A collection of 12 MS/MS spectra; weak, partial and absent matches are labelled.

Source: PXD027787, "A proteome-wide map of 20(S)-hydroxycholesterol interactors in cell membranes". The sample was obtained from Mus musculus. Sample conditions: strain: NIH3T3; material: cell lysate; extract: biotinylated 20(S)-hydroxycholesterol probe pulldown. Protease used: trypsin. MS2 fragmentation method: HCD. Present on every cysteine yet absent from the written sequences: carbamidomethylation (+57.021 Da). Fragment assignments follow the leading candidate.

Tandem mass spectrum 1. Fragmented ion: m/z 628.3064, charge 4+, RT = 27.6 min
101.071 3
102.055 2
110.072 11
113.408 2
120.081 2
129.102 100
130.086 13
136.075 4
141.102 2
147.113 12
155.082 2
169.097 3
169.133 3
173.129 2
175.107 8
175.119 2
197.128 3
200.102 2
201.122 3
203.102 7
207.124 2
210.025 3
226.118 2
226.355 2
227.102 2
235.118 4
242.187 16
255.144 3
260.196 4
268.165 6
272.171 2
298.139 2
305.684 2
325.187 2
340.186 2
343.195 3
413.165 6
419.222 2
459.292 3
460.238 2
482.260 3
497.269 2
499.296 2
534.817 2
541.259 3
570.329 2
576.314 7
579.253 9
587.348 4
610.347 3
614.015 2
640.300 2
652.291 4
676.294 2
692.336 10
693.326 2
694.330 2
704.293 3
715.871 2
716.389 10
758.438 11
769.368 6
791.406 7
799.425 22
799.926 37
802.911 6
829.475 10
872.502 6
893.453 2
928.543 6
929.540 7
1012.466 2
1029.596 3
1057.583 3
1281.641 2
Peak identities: y1+ +K = 147.113 | y4+ +GSQ = 419.222 | y5+ +C = 579.253 | y6+ +L = 692.336 | y7+ +V = 791.406 | y14++ = 802.911 | b2+ +TT = 203.102 | y1-H2O+ = 129.102 | y1-NH3+ = 130.086 | a2+ = 175.107 | imm Q = 101.071 | imm E = 102.055 | imm H = 110.072
Assignment: TTPM[+15.9949]DSTGVPHVLEHTVLCGSQK (0.90)
Chemical formula: C105H172N30O37S2

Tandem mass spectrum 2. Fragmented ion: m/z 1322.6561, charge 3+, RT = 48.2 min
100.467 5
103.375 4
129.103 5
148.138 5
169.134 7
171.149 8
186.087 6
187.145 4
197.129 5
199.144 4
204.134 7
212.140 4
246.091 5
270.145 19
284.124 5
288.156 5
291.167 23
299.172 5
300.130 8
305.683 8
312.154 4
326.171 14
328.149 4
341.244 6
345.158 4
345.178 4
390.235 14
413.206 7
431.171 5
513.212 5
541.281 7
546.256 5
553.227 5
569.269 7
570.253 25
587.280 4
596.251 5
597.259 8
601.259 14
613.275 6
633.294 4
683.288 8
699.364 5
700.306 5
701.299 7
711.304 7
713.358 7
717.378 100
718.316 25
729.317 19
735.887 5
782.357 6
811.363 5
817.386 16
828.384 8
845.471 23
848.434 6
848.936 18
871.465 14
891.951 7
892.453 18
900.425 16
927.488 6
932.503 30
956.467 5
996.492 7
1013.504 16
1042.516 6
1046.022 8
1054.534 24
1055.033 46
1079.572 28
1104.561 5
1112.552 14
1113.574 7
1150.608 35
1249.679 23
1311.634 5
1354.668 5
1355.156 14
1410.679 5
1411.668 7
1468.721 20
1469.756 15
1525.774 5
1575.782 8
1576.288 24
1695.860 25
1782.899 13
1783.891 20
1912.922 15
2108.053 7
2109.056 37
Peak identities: y2+ +GK = 204.134 | y3+ +S = 291.167 | y4+ +V = 390.235 | y7+ +PTE = 717.378 | y8+ +K = 845.471 | y9+ +S = 932.503 | y10+ +F = 1079.572 | y11+ +A = 1150.608 | y12+ +V = 1249.679 | y14+ +GY = 1469.756 | y16+ +PE = 1695.860 | y16++ = 848.434 | y17+ +S = 1782.899 | y17++ = 891.951 | y18++ +E = 956.467 | y20+ +PV = 2108.053 | y20++ = 1054.534 | y26++ = 1354.668 | b3+ +SSI = 288.156 | b4+ +G = 345.178 | b6+ +QN = 587.280 | b7+ +M = 718.316 | b8+ +V = 817.386 | y1-H2O+ = 129.103 | y7-H2O+ = 699.364 | y20-NH3++ = 1046.022 | b3-H2O+ = 270.145 | b6-H2O+ = 569.269 | b6-NH3+ = 570.253 | b7-H2O+ = 700.306 | b7-NH3+ = 701.299 | b9-H2O+ = 900.425 | b10-H2O+ = 1013.504 | b11-NH3+ = 1113.574 | internal PV-CO = 169.134 | internal GQ = 186.087 | internal PV = 197.129 | internal NM = 246.091 | internal PEG = 284.124 | internal IGQ = 299.172 | internal GQN = 300.130 | internal DPV = 312.154 | internal LDP = 326.171 | internal PTE = 328.149 | internal NMV = 345.158 | internal PVES = 413.206 | internal GQNM = 431.171 | internal PEGYV = 546.256 | y20++ M+1 = 1055.033 | y17+ M+1 = 1783.891
Assignment: SSIGQNMVTIVQSNGNLDPVESPEGYVAFSKPTEVSGK (0.99)
Chemical formula: C171H273N45O61S

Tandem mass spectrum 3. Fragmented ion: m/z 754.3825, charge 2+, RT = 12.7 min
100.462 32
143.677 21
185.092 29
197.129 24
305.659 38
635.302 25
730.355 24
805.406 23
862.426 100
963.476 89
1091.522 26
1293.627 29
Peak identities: y6+ = 635.302 | y8+ +GL = 805.406 | y9+ +G = 862.426 | y10+ +T = 963.476 | y14+ = 1293.627 | b2-H2O+ = 197.129
Assignment: ITTTGATGGLNESTGK (0.90)
Chemical formula: C61H106N18O26

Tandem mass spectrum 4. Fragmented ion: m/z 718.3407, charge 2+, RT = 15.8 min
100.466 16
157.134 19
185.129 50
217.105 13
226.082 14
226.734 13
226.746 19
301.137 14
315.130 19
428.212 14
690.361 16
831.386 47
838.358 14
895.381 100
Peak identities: y7+ = 838.358 | y8+ +G = 895.381 | b2+ +IA = 185.129 | b4+ +EN = 428.212 | y8-CH4SO+ = 831.386 | a2+ = 157.134 | internal AEN = 315.130
Assignment: IAENLGDVQM[+15.9949]SDK (0.90)
Chemical formula: C58H98N16O24S

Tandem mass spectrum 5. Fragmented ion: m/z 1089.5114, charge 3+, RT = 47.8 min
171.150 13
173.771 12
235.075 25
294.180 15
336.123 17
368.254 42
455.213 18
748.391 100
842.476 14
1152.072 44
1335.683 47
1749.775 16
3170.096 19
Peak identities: y2+ +FK = 294.180 | y6+ = 748.391 | y13+ = 1335.683 | b2+ +SM[+15.9949] = 235.075 | b3+ +T = 336.123 | internal PLED = 455.213
Assignment: SM[+15.9949]TCPTTGIPEEM[+15.9949]LTHIGSVASSVPLEDFK (0.60)

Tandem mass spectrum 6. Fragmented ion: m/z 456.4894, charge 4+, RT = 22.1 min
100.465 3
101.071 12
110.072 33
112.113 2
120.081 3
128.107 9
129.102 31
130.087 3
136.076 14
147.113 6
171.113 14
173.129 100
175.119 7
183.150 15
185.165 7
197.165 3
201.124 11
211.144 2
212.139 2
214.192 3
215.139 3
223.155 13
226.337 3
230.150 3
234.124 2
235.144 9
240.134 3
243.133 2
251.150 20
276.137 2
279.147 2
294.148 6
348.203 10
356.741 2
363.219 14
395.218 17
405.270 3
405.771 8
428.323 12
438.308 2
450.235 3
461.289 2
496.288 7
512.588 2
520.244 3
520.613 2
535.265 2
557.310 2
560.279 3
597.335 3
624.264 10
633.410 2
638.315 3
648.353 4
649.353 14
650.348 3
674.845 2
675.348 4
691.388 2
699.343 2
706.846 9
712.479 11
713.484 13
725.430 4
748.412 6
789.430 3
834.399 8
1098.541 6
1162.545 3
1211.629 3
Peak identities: y1+ +K = 147.113 | y2+ +M[+15.9949] = 294.148 | y4+ +PE = 520.244 | y6+ +IR = 789.430 | y6++ = 395.218 | y9+ +EED = 1162.545 | y10++ +L = 638.315 | y11++ +H = 706.846 | b2+ +TV = 201.124 | y1-H2O+ = 129.102 | y1-NH3+ = 130.087 | y2-CH4SO+ = 230.150 | y2-H2O+ = 276.137 | y6-CH4SO+ = 725.430 | y6-CH4SO++ = 363.219 | y9-CH4SO+ = 1098.541 | y10-CH4SO+ = 1211.629 | y11-CH4SO++ = 674.845 | a2+ = 173.129 | internal PLH = 348.203 | internal PLHL = 461.289 | internal IRPE = 496.288 | imm H = 110.072
Assignment: TVPLHLEEDIRPEM[+15.9949]K (0.99)
Chemical formula: C79H131N21O26S

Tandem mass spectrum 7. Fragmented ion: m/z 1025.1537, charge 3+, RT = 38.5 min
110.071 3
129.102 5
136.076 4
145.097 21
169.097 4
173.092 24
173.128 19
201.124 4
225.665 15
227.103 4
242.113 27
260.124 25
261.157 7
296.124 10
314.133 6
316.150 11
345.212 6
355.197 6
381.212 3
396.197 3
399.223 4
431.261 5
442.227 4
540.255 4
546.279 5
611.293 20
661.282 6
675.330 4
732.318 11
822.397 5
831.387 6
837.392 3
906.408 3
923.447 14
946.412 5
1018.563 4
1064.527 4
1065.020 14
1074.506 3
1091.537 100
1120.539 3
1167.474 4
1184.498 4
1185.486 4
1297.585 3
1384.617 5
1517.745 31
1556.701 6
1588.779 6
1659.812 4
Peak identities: y2+ +NK = 261.157 | y4+ +AV = 431.261 | y6+ +ED = 675.330 | y7+ +F = 822.397 | y8+ +T = 923.447 | y10+ +PA = 1091.537 | y14+ = 1517.745 | y15+ +A = 1588.779 | y16+ +A = 1659.812 | y20++ = 1064.527 | b2+ +TA = 173.092 | b3+ +S = 260.124 | b9+ = 946.412 | b15+ = 1556.701 | y1-H2O+ = 129.102 | y10-NH3+ = 1074.506 | y21-NH3++ = 1120.539 | b3-H2O+ = 242.113 | b4-H2O+ = 355.197 | a2+ = 145.097 | internal AP = 169.097 | internal SI-CO = 173.128 | internal SI = 201.124 | internal EP = 227.103 | internal PES-H2O = 296.124 | internal PES = 314.133 | internal SID = 316.150 | internal PYAHA = 540.255 | internal PYAHAA = 611.293 | internal PATFED = 661.282 | imm H = 110.071 | imm Y = 136.076
Assignment: TASIDSNQEPYAHAAPESIPATFEDAVNK (0.90)
Chemical formula: C133H201N35O49

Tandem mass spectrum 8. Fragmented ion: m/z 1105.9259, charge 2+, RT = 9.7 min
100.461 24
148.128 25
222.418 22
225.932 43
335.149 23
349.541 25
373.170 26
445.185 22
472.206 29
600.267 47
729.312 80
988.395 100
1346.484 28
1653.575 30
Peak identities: y2+ +CR = 335.149 | y3+ +H = 472.206 | y5+ +GA = 600.267 | y6+ +E = 729.312 | y9+ +GSD = 988.395 | y14+ = 1653.575 | b4+ = 445.185 | y12-CH4SO+ = 1346.484
Assignment: LCNGIQDCM[+15.9949]DGSDEGAHCR (0.90)
Chemical formula: C82H131N29O35S4

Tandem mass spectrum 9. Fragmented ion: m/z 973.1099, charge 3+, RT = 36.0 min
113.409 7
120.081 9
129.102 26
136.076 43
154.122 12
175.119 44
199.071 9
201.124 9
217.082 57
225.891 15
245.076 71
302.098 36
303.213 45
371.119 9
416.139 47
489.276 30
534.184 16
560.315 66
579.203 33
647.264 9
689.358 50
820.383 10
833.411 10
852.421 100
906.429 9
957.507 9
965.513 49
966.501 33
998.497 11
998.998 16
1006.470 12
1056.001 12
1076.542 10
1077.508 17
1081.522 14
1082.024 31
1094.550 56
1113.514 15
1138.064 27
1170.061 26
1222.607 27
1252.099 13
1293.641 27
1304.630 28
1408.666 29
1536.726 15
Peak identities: y1+ +R = 175.119 | y2+ +K = 303.213 | y4+ +GE = 489.276 | y5+ +A = 560.315 | y6+ +E = 689.358 | y7+ +Y = 852.421 | y8+ +L = 965.513 | y9+ +E = 1094.550 | y10+ +Q = 1222.607 | y11+ +A = 1293.641 | y12+ +D = 1408.666 | y13+ +Q = 1536.726 | y15++ +M[+15.9949]K = 906.429 | y17++ +AL = 998.497 | y18++ +D = 1056.001 | y19++ +D = 1113.514 | y20++ +L = 1170.061 | b2+ +DE = 245.076 | b3+ +G = 302.098 | b4+ +N = 416.139 | b5+ +Y = 579.203 | y9-H2O+ = 1076.542 | y9-NH3+ = 1077.508 | y19-CH4SO++ = 1081.522 | y20-CH4SO++ = 1138.064 | a2+ = 217.082 | imm Y = 136.076 | y17++ M+1 = 998.998 | y19-CH4SO++ M+1 = 1082.024
Assignment: DEGNYLDDALM[+15.9949]KQDAQELYEAGEKR (0.99)
Chemical formula: C122H189N33O48S

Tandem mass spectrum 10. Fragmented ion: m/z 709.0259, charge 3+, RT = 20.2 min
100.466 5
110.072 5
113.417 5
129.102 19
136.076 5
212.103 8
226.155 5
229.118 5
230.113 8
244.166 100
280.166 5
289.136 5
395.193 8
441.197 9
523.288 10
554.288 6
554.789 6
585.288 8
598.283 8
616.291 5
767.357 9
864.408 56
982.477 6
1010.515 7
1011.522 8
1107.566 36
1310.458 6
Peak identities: y2+ +PK = 244.166 | y5+ +PED = 585.288 | y9+ = 1010.515 | y10+ +P = 1107.566 | y10++ = 554.288 | b2+ +QT = 230.113 | b6+ = 616.291 | y1-H2O+ = 129.102 | y2-H2O+ = 226.155 | b2-H2O+ = 212.103 | b4-NH3+ = 441.197 | b6-H2O+ = 598.283 | internal LD = 229.118 | internal PPAE = 395.193 | internal PPAEK = 523.288 | y10++ M+1 = 554.789 | y9+ M+1 = 1011.522
Assignment: QTLDASLTSTPPAEKPEDPK (0.90)
Chemical formula: C91H149N23O35

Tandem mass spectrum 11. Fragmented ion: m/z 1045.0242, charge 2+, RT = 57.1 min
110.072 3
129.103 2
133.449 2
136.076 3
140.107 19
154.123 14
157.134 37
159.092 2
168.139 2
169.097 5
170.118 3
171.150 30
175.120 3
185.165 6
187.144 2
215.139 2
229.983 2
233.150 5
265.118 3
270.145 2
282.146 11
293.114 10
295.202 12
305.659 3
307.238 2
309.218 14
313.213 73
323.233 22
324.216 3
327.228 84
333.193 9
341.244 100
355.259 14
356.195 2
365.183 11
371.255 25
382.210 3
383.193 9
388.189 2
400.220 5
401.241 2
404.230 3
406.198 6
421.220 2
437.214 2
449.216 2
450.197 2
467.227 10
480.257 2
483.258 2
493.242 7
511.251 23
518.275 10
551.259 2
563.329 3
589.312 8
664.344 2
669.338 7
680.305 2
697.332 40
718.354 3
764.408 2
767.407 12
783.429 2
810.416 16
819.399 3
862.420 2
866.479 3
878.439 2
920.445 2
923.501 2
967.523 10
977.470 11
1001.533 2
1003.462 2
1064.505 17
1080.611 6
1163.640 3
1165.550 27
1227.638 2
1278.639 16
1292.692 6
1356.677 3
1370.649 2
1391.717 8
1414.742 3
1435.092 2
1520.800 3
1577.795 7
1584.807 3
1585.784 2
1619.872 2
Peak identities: y1+ +R = 175.120 | y4+ +GTF = 480.257 | y7+ +SSI = 767.407 | y8+ +V = 866.479 | y9+ +T = 967.523 | y10+ +L = 1080.611 | y11+ +M[+15.9949] = 1227.638 | y12+ +E = 1356.677 | y14+ +DL = 1584.807 | b2+ +EY = 293.114 | b3+ +I = 406.198 | b7+ = 862.420 | y11-CH4SO+ = 1163.640 | y12-CH4SO+ = 1292.692 | y14-CH4SO+ = 1520.800 | y15-CH4SO+ = 1619.872 | b3-H2O+ = 388.189 | a2+ = 265.118 | imm Y = 136.076
Assignment: EYIVDLEM[+15.9949]LTVSSIGTFR (0.85)
Chemical formula: C93H149N21O31S

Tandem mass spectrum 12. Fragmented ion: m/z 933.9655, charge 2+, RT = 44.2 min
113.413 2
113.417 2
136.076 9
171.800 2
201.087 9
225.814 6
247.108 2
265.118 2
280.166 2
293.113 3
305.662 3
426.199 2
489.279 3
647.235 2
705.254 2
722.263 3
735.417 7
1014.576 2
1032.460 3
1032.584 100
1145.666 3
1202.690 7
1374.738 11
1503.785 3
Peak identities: y5+ = 489.279 | y7+ +FV = 735.417 | y10+ +PTV = 1032.584 | y11+ +I = 1145.666 | y12+ +G = 1202.690 | y14+ +GD = 1374.738 | y15+ +E = 1503.785 | b2+ +AE = 201.087 | b7+ = 722.263 | y10-H2O+ = 1014.576 | b6-H2O+ = 647.235 | internal EY-CO = 265.118 | internal EY = 293.113 | imm Y = 136.076
Assignment: AEYEGDGIPTVFVSVAGR (0.90)
Chemical formula: C83H127N21O28